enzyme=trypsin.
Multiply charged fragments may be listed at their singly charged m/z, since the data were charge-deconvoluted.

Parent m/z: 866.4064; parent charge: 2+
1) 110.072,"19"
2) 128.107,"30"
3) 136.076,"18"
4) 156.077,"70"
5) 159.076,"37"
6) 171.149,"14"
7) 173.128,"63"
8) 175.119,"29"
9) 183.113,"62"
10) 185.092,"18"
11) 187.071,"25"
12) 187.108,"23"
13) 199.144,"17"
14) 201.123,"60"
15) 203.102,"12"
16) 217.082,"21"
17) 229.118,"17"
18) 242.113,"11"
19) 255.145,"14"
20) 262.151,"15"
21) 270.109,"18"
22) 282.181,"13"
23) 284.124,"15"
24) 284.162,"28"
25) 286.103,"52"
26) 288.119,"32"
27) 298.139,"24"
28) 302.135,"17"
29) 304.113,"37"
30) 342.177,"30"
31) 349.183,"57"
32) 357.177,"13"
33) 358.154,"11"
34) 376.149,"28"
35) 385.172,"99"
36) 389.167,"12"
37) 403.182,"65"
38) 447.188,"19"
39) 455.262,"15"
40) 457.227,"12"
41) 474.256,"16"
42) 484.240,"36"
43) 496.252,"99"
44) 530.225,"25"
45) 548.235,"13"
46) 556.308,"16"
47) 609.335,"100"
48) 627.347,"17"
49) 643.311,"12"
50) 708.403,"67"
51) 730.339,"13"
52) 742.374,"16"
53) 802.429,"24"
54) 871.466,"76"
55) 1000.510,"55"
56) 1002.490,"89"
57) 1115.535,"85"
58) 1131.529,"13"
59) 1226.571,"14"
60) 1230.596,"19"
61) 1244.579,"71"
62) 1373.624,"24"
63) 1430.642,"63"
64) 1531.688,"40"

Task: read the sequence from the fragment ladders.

For the precursor at m/z 866.4064 in charge state 2+, the neutral mass is 1730.798 Da.

Take water plus a proton (19.018) as the start and read the y series from the C-terminus:
y1 175.119: +156.101 = R
y2 262.151: +87.032 = S
y3 349.183: +87.032 = S
y4 496.252: +147.069 = F
y5 609.335: +113.083 = L/I
y6 708.403: +99.068 = V
y7 871.466: +163.063 = Y
y8 1000.510: +129.044 = E
y9 1115.535: +115.025 = D
y10 1244.579: +129.044 = E
y11 1373.624: +129.045 = E
y12 1430.642: +57.018 = G
y13 1531.688: +101.046 = T
Going from the last y ion to the whole peptide (MH+): 200.12 = possibly L/I + S, or T + V

These steps get as far as {200.12}TGEEDEYVLFSSR, leaving the gaps open. Leu and Ile weigh the same, so both are written L.

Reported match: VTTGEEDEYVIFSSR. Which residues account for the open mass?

VT weighs 200.116, for the gap of 200.12.
Its calculated mass is 1730.800 Da, and the precursor gives 1730.798.

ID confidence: very high
Ion assignments:
m/z 136.076: Imm-Y
m/z 159.076: int. TG
m/z 173.128: a_2
m/z 175.119: y_1
m/z 183.113: b_2-18
m/z 185.092: int. TT-18
m/z 187.071: int. GE
m/z 201.123: b_2
m/z 203.102: int. TT
m/z 262.151: y_2
m/z 270.109: int. TGE-18
m/z 284.162: b_3-18
m/z 288.119: int. TGE
m/z 349.183: y_3
m/z 389.167: int. TTGE
m/z 496.252: y_4
m/z 609.335: y_5
m/z 708.403: y_6
m/z 871.466: y_7
m/z 1000.510: y_8
m/z 1115.535: y_9
m/z 1226.571: y_10-18
m/z 1244.579: y_10
m/z 1373.624: y_11
m/z 1430.642: y_12
m/z 1531.688: y_13